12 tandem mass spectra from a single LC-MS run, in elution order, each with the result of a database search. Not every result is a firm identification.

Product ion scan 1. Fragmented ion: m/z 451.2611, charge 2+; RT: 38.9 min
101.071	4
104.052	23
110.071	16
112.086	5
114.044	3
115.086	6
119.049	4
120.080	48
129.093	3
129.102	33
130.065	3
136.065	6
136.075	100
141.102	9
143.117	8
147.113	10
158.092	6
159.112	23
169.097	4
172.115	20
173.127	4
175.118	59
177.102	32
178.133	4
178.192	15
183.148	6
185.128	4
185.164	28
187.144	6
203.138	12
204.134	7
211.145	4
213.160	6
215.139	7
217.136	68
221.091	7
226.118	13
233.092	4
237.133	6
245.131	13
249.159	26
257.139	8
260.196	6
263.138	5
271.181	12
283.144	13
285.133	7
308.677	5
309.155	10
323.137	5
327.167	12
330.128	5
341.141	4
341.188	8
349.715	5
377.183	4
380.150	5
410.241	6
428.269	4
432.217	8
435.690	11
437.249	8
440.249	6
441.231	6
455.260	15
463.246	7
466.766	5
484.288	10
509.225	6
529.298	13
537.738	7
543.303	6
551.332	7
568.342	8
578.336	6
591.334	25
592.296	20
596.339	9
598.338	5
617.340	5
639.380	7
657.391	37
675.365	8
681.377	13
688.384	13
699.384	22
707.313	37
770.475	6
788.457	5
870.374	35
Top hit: MIKPQTLA (80%)
Ions assigned: imm(Q) (101.071) | imm(M) (104.052) | y2-H2O (185.128) | y2 (203.138) | a2 (217.136) | b2 (245.131) | b6-H2O(2+) (341.188) | y5 (529.298) | b5 (598.338) | y6-H2O (639.380) | y6 (657.391) | b6-H2O (681.377) | b6 (699.384) | y7 (770.475)

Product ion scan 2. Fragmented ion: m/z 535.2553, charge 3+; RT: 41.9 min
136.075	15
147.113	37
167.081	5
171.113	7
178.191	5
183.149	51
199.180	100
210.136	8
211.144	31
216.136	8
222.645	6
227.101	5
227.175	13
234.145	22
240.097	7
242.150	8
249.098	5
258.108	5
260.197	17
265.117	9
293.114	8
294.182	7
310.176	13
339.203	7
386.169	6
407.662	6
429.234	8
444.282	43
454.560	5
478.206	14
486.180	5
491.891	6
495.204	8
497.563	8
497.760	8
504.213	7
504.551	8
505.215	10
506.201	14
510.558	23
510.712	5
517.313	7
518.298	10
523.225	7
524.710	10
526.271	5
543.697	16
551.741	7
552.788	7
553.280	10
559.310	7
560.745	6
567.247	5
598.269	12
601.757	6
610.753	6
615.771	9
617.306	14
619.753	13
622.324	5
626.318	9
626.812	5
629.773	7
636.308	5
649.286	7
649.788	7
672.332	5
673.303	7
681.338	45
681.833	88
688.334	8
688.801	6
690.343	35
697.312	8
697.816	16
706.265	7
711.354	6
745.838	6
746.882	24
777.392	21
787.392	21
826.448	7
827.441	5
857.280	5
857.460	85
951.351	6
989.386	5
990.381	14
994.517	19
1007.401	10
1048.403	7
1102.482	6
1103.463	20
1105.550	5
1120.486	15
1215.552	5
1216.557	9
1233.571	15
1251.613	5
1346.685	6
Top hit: IPPLQADKEDPISK and an iron(III) ion in place of three protons (+52.911 Da), position not fixed by the fragments (40%)
Ions assigned: y1 (147.113) | a2 (183.149) | b2 (211.144) | y2-H2O (216.136) | y4(2+) (222.645) | y2 (234.145) | y4 (444.282) | y13(3+) (497.563) | b9(2+) (523.225) | y5 (559.310) | y12-NH3(2+) (688.801) | y12(2+) (697.312) | y13(2+) (745.838)

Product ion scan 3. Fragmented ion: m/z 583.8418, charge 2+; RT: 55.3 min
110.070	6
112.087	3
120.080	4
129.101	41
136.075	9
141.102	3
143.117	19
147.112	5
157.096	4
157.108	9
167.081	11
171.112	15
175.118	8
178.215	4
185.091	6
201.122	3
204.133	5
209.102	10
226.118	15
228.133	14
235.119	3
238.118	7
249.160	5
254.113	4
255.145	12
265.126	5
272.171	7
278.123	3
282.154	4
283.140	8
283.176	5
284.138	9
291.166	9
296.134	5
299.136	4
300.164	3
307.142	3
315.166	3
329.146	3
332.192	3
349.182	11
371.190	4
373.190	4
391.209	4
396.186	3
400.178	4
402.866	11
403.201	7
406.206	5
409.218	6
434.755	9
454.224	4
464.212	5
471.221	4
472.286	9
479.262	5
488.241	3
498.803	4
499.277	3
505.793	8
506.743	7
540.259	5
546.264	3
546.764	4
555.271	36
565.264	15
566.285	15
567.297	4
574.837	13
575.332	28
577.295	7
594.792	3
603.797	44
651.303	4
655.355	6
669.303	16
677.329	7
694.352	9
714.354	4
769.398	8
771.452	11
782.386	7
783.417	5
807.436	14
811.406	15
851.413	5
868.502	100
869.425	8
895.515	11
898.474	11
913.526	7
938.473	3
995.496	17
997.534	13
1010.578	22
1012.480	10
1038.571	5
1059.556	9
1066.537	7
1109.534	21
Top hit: RPPLGFLNPR (40%)
Ions assigned: imm(R-NH3) (112.087) | imm(F) (120.080) | y1-H2O (157.108) | y1 (175.118) | y2-NH3 (255.145) | y2 (272.171) | y9(2+) (505.793) | p-H2O(2+) (574.837) | p-NH3(2+) (575.332) | b8 (895.515) | y8 (913.526) | y9 (1010.578)

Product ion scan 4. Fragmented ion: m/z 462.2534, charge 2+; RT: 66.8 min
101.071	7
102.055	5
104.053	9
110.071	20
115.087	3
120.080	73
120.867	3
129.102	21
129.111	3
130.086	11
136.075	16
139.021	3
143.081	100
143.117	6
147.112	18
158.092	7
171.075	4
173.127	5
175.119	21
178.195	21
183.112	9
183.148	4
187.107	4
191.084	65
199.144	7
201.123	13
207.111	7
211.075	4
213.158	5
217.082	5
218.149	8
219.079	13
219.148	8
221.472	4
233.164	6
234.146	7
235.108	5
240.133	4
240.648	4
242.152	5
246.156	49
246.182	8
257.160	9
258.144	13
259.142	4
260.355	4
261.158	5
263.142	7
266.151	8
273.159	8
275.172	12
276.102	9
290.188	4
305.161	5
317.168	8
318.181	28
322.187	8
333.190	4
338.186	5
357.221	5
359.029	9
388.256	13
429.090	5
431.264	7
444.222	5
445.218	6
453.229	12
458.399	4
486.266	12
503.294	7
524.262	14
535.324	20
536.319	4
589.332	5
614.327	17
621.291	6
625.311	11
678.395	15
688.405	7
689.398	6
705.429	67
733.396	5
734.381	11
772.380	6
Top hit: SMGLFLQK (99%)
Ions assigned: imm(Q) (101.071) | imm(M) (104.053) | imm(F) (120.080) | y1-H2O (129.102) | y1-NH3 (130.086) | y1 (147.112) | a2 (191.084) | b2 (219.079) | y2-H2O (257.160) | y2-NH3 (258.144) | y2 (275.172) | b3 (276.102) | int GLF (318.181) | y3 (388.256) | int GLFL (431.264) | y4 (535.324) | y6-NH3 (688.405) | y6 (705.429)

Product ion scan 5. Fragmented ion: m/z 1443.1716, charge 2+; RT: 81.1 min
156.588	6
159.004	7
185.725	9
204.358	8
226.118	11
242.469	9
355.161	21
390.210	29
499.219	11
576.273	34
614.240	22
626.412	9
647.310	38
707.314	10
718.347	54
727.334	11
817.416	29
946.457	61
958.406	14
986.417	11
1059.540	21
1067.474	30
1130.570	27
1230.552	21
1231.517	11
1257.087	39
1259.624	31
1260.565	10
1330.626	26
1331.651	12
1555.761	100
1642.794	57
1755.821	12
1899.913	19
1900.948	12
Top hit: VSGEPQQ(deam)SGDGSLSPQAEAIEVAAGESAGR (50%); else VSGEPQ(deam)QSGDGSLSPQAEAIEVAAGESAGR (40%)
The fragments leave the site open.
Ions assigned (top candidate): b3-H2O (226.118) | b4-H2O (355.161) | y4 (390.210) | y6 (576.273) | int PQQ(deam)SGD (614.240) | y7 (647.310) | y8 (718.347) | b7 (727.334) | y9 (817.416) | y10 (946.457) | a10 (958.406) | b10 (986.417) | y11 (1059.540) | y12 (1130.570) | y26(2+) (1257.087) | y13 (1259.624) | y16 (1555.761) | y17 (1642.794) | y20 (1899.913)

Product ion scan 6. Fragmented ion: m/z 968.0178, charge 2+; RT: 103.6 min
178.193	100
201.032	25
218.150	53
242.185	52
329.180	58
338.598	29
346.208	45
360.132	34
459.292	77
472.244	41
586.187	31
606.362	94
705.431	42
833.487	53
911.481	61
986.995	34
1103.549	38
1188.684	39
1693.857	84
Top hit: IKN(deam)DFQNLQQVFLQAK (95%)
Ions assigned: y2 (218.150) | b2 (242.185) | y3-NH3 (329.180) | y3 (346.208) | y4 (459.292) | b4 (472.244) | y5 (606.362) | y6 (705.431) | y7 (833.487) | y15(2+) (911.481) | y10 (1188.684) | y14 (1693.857)

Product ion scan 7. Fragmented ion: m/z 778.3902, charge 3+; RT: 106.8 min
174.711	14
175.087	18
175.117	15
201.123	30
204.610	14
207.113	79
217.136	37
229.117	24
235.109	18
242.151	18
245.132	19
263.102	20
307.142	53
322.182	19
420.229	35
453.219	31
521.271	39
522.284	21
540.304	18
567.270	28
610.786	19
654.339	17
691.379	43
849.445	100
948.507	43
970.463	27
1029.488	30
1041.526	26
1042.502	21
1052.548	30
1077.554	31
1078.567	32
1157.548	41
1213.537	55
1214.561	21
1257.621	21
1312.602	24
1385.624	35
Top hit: AYW(ox)QVHLDQVEVASGLTLC(cam)K (60%); else AYWQVH(ox)LDQVEVASGLTLC(cam)K (5%)
The fragments leave the site open.
Ions assigned (top candidate): int LD-CO (201.123) | a2 (207.113) | int LD (229.117) | b2 (235.109) | y2 (307.142) | y3 (420.229) | y4 (521.271) | y6 (691.379) | y8 (849.445) | y9 (948.507) | b8 (1029.488) | y18-NH3(2+) (1041.526) | y10 (1077.554) | y10 13C (1078.567) | b9 (1157.548) | b11 (1385.624)

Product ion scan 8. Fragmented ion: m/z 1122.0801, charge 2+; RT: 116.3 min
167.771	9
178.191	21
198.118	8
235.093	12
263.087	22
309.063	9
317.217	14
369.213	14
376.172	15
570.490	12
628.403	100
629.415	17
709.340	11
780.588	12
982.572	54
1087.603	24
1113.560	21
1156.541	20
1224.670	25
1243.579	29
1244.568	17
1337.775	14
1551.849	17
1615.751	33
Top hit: MMITSQDVLHSW(ox)AVPTLGLK (40%)
Ions assigned: a2 (235.093) | b2 (263.087) | y3 (317.217) | int AVPT (369.213) | b3 (376.172) | y6 (628.403) | y9-H2O (982.572) | y10 (1087.603) | p-NH3(2+) (1113.560) | b10 (1156.541) | y11 (1224.670) | b11 (1243.579) | y12 (1337.775) | y14 (1551.849) | b14 (1615.751)

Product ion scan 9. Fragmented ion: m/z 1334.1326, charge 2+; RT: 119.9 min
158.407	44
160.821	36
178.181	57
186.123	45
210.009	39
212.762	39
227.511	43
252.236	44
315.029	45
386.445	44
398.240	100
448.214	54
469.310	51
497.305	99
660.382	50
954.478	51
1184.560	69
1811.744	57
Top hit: ALVNVYPVGEDYYAC(cam)TETNFITK (60%)
Ions assigned: b4 (398.240) | a5 (469.310) | b5 (497.305) | b6 (660.382) | y10 (1184.560) | y15 (1811.744)

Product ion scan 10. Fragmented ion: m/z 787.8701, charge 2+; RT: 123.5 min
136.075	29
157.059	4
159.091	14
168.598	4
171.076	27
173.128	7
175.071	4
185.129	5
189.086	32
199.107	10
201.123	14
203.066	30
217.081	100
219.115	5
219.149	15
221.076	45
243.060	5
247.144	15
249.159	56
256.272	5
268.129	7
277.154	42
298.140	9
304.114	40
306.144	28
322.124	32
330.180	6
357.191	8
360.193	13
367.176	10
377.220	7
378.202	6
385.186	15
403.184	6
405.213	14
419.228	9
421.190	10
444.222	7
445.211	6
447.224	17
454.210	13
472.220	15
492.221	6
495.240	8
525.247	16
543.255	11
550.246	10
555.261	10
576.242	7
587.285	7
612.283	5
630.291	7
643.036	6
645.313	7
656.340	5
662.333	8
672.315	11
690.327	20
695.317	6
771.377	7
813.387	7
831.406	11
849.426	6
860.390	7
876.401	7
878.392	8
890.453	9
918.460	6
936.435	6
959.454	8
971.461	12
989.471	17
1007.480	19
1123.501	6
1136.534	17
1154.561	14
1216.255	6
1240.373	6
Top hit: IYTSPTWSAFVTDS (99%)
Ions assigned: imm(Y) (136.075) | imm(W) (159.091) | int TS-H2O (171.076) | int VT-CO (173.128) | int TS (189.086) | int PT (199.107) | int VT (201.123) | y2-H2O (203.066) | int TD (217.081) | int FV-CO (219.149) | y2 (221.076) | int FV (247.144) | a2 (249.159) | b2 (277.154) | y3-H2O (304.114) | int SAF (306.144) | y3 (322.124) | b3-H2O (360.193) | int PTW-H2O (367.176) | b3 (378.202) | int PTW (385.186) | y4-H2O (403.184) | int SAFV (405.213) | int AFVT (419.228) | y4 (421.190) | b4-H2O (447.224) | int SPTW (472.220) | int WSAF (492.221) | int PTWSA (543.255) | y5-H2O (550.246) | int PTWSAF (690.327) | b7-H2O (831.406) | b8 (936.435) | b9-H2O (989.471) | b9 (1007.480) | b10-H2O (1136.534) | b10 (1154.561)

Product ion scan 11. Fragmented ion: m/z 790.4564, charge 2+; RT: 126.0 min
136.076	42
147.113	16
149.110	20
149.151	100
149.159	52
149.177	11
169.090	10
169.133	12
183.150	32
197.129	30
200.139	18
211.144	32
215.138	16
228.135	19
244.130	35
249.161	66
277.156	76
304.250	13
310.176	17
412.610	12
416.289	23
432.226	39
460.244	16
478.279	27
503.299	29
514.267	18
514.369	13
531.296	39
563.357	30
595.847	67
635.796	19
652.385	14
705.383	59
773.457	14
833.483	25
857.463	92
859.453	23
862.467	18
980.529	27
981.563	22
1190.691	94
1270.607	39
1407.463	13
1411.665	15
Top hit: LYLPLFKPSVSTSK (90%)
Ions assigned: imm(Y) (136.076) | y1 (147.113) | a2 (249.161) | b2 (277.156) | b8-NH3(2+) (478.279) | y11(2+) (595.847) | y12(2+) (652.385) | y7 (705.383) | y8 (833.483) | y9 (980.529) | y11 (1190.691)

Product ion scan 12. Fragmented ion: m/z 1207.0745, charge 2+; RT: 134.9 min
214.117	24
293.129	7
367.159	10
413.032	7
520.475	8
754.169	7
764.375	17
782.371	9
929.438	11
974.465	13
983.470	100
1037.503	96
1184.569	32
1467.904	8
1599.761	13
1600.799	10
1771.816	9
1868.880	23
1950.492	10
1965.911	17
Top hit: VNFSPPGDTNSLFPGTW(ox)YLER (25%); else VNFSPPGDTNSLFP(ox)GTWYLER (15%)
The fragments leave the site open.
Ions assigned (top candidate): b2 (214.117) | int PPGD (367.159) | y5-H2O (764.375) | y5 (782.371) | y17-H2O(2+) (974.465) | y17(2+) (983.470) | y8 (1037.503) | y9 (1184.569) | y13 (1599.761) | y15 (1771.816) | y16 (1868.880) | y17 (1965.911)

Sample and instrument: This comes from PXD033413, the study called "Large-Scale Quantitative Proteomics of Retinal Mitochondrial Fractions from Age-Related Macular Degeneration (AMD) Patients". Taxonomy: Homo sapiens. The sample: material: retinal pigment epithelium, organelle-enriched fraction; clinical group: early AMD (Minnesota Grading System stage 2). Protein digestion was performed with trypsin. For these measurements the instrument was Orbitrap Fusion Lumos.